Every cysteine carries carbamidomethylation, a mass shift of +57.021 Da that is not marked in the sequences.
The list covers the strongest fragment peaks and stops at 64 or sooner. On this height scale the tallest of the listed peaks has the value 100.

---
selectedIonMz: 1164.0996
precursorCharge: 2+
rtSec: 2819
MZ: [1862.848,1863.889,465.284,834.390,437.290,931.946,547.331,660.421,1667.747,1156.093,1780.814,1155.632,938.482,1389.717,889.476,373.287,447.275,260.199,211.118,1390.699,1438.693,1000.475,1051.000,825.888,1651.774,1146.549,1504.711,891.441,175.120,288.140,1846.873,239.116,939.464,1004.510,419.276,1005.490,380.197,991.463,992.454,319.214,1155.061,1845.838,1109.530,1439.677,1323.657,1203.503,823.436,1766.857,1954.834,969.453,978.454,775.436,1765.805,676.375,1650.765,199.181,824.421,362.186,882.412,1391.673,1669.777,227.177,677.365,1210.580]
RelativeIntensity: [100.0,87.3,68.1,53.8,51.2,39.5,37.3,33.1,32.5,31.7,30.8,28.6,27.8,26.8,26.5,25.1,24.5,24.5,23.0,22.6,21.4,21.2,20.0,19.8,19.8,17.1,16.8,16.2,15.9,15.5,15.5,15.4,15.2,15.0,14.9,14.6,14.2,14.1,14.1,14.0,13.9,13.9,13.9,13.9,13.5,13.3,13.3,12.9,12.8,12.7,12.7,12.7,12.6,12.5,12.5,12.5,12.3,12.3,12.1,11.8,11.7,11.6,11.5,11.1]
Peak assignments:
465.284	b4
931.946	y16++
447.275	b4-H2O
1390.699	y12
1000.475	y17++
1051.000	y18++
1651.774	y14
1504.711	y13
1005.490	y8
991.463	y17-H2O++
1155.061	parent-H2O++
1845.838	y16-NH3
823.436	b7
676.375	b6
199.181	a2
227.177	b2
Peptide: IITHPNFNGNTLDNDIM(+15.99)LIK(+27.99)
Conf.: very weak
Other contenders: IITHPNFNGNT(+27.99)LDNDIM(+15.99)LIK, very weak
The fragments leave the site open.

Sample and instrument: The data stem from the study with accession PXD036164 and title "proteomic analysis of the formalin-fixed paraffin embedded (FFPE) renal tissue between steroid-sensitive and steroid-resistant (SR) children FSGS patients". The biological material was derived from Homo sapiens. Conditions of this sample: material: kidney biopsy, formalin-fixed paraffin-embedded; clinical group: focal segmental glomerulosclerosis (children). Digestion protease: trypsin. Run on Q Exactive HF, fragmented with HCD.